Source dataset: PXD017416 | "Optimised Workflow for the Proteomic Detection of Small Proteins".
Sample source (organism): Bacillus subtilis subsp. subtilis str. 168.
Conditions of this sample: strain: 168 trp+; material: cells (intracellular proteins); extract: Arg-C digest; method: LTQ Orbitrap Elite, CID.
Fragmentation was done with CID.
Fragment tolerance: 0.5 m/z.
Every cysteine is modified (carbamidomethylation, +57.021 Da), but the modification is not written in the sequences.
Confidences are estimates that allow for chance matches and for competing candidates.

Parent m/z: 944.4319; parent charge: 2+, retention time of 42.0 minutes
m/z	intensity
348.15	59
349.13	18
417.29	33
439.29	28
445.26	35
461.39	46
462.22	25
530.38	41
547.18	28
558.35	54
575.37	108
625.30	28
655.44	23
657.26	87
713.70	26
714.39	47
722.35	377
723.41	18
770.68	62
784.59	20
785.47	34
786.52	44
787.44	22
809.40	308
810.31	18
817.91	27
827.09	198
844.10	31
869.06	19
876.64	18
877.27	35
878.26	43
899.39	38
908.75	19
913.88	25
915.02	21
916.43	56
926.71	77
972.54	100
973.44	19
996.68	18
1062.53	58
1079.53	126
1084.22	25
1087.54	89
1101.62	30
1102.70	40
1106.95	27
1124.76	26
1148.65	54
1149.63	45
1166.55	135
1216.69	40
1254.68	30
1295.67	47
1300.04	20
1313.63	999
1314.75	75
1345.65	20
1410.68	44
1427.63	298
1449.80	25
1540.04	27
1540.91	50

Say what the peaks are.
m/z 439.29: y3
m/z 625.30: y5
m/z 722.35: y6
m/z 809.40: y7
m/z 972.54: y8
m/z 1087.54: y9
m/z 1313.63: y11
m/z 657.26: y11^2
m/z 1427.63: y12
m/z 714.39: y12^2
m/z 348.15: b3
m/z 461.39: b4
m/z 575.37: b5
m/z 916.43: b8
m/z 1079.53: b9
m/z 1166.55: b10
m/z 1449.80: b13
m/z 1295.67: y11-H2O
m/z 1410.68: y12-NH3
m/z 558.35: b5-NH3
m/z 655.44: b6-NH3
m/z 899.39: b8-NH3
m/z 1062.53: b9-NH3
m/z 1148.65: b10-H2O
m/z 723.41: y6 iso1
m/z 810.31: y7 iso1
m/z 973.44: y8 iso1
m/z 1314.75: y11 iso1

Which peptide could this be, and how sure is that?
AYLLNPEDYSPGETYR [0.99]

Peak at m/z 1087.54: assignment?
The peak at m/z 1087.54 comes from y9, that is, the last 9 residues (DYSPGETYR), charge 1+.

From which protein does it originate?
Uncharacterized protein YfhH (yfhH, O31576), residues 48 to 63.

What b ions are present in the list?
b3, b4, b5, b8, b9, b10 and b13.